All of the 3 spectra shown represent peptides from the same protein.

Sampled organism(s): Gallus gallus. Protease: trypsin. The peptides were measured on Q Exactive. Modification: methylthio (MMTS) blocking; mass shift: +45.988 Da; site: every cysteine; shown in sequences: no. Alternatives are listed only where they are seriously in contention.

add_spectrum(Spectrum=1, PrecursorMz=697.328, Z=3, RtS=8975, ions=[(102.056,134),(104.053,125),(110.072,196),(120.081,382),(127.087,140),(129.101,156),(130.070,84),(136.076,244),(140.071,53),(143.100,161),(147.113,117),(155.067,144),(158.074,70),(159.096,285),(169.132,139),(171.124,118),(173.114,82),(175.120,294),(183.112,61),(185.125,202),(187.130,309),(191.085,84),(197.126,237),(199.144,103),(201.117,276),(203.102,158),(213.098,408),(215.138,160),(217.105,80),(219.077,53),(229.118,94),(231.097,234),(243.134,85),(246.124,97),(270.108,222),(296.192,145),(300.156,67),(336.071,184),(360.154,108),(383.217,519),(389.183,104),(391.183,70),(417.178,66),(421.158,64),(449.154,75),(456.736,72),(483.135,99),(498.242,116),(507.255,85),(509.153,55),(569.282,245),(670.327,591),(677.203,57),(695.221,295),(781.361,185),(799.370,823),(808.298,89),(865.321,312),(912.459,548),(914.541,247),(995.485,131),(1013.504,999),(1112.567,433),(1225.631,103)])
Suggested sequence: LGPDFCADIVTIETADHAR
Certainty: 0.99
Labelled peaks: y1 at 175.120, y3 at 383.217, y4 at 498.242, y5 at 569.282, y6 at 670.327, y7 at 799.370, y8 at 912.459, y8^2 at 456.736, y9 at 1013.504, y9^2 at 507.255, y10 at 1112.567, b8 at 865.321, y7-H2O at 781.361, y7-H2O^2 at 391.183, y9-H2O at 995.485, internal-ET-CO at 203.102, internal-TI at 215.138, internal-DI at 229.118, internal-ET at 231.097, internal-IE at 243.134, internal-GPD at 270.108, internal-ADI at 300.156, internal-CAD at 336.071, internal-PDF at 360.154, internal-GPDF at 417.178, internal-CADI at 449.154, internal-DFCA at 483.135, internal-PDFC at 509.153, internal-PDFCAD at 695.221, immonium E at 102.056, immonium H at 110.072, immonium F at 120.081

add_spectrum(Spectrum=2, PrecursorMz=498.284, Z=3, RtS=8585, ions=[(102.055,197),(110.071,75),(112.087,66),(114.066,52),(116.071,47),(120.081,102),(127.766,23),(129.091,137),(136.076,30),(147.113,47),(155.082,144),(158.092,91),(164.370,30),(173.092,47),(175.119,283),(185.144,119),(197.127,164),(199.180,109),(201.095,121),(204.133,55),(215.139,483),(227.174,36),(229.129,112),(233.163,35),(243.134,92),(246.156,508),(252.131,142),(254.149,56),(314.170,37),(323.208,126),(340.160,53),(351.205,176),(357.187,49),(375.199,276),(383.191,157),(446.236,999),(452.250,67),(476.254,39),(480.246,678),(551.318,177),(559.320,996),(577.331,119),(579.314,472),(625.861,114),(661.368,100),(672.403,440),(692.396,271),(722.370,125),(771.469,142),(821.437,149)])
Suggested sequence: ELPPGVEVLLAEAR
Certainty: 0.99
Labelled peaks: y1 at 175.119, y2 at 246.156, y3 at 375.199, y4 at 446.236, y5 at 559.320, y6 at 672.403, y7 at 771.469, y11^2 at 577.331, y12^2 at 625.861, b2 at 243.134, b7 at 722.370, b8 at 821.437, y1-NH3 at 158.092, y2-NH3 at 229.129, y3-H2O at 357.187, b5-H2O at 476.254, a1 at 102.055, a2 at 215.139, internal-PG at 155.082, internal-LL-CO at 199.180, internal-LL at 227.174, internal-PGV at 254.149, internal-LAE at 314.170, internal-PPGV at 351.205, internal-PGVE at 383.191, internal-PPGVE at 480.246, internal-PPGVEV at 579.314, immonium R-NH3 at 112.087

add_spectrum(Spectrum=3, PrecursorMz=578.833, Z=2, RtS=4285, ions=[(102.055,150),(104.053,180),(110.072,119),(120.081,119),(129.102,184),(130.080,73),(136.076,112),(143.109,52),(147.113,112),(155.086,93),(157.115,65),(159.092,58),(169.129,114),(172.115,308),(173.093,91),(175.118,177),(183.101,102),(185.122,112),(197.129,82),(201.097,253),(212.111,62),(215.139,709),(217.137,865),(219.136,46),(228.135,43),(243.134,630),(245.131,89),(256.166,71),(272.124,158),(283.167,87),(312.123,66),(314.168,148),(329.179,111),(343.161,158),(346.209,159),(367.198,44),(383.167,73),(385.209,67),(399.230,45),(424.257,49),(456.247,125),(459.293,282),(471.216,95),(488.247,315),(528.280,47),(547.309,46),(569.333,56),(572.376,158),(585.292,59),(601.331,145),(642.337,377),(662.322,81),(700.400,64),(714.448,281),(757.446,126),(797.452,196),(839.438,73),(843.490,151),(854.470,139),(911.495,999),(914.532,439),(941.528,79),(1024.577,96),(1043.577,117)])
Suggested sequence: IEAEAAILQAK
Certainty: 0.99
Labelled peaks: y1 at 147.113, y3 at 346.209, y4 at 459.293, y5 at 572.376, y7 at 714.448, y8 at 843.490, y9 at 914.532, y10 at 1043.577, b2 at 243.134, b3 at 314.168, b6 at 585.292, y1-H2O at 129.102, y3-NH3 at 329.179, a2 at 215.139, internal-AAI at 256.166, internal-AEA at 272.124, internal-AEAA at 343.161, internal-EAAI at 385.209, immonium E at 102.055
Likely also present: MIGGPVLPSER (2+), giving y1 at 175.118, b2 at 245.131, y4 at 488.247, y5 at 601.331, y6 at 700.400, y7 at 797.452, y8 at 854.470, y9 at 911.495, y10 at 1024.577

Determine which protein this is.
Major vault protein (MVP, Q5ZMI4).

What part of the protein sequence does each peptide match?
ELPPGVEVLLAEAR (417-430), LGPDFCADIVTIETADHAR (519-537), IEAEAAILQAK (724-734).

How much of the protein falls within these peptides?
They cover 5% of the protein, 44 of its 849 residues.